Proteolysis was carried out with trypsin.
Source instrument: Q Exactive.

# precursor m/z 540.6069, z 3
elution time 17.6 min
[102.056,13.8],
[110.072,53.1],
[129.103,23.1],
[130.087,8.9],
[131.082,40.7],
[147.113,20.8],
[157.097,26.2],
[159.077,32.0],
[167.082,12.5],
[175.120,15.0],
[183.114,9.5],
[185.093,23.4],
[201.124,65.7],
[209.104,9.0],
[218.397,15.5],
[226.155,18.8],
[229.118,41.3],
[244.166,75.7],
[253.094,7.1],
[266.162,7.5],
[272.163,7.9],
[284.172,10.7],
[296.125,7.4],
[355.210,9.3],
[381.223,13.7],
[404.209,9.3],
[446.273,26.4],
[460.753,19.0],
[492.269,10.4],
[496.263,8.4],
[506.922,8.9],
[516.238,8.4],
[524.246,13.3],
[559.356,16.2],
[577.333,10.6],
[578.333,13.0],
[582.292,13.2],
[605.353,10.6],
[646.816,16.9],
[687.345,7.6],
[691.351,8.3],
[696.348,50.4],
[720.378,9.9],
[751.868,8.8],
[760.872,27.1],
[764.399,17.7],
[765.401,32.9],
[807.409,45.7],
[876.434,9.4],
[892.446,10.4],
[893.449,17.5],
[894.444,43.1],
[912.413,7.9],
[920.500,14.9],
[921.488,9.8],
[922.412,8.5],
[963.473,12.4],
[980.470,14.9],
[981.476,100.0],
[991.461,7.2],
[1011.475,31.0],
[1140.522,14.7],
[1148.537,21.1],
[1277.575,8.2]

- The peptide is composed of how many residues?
  The peptide is 14 residues long.

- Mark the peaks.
  147.11 -> y1 +K, 244.17 -> y2 +P, 381.22 -> y3 +H, 892.45 -> y8, 582.29 -> y10(2+) +DR, 646.82 -> y11(2+) +E, 696.35 -> y12(2+) +V, 760.87 -> y13(2+) +E, 229.12 -> b2 +VE, 129.10 -> y1-H2O, 130.09 -> y1-NH3, 226.16 -> y2-H2O, 687.35 -> y12-H2O(2+), 751.87 -> y13-H2O(2+), 807.41 -> b7-H2O, 404.21 -> b7-H2O(2+), 201.12 -> a2, 102.06 -> E immonium, 110.07 -> H immonium

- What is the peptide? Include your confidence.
  VEVEDRPEAVDHPK (prob. 99%)

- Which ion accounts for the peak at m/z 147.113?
  The signal at m/z 147.113 corresponds to y1, namely the last residue (K), charge 1+.

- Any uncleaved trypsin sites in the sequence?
  Zero.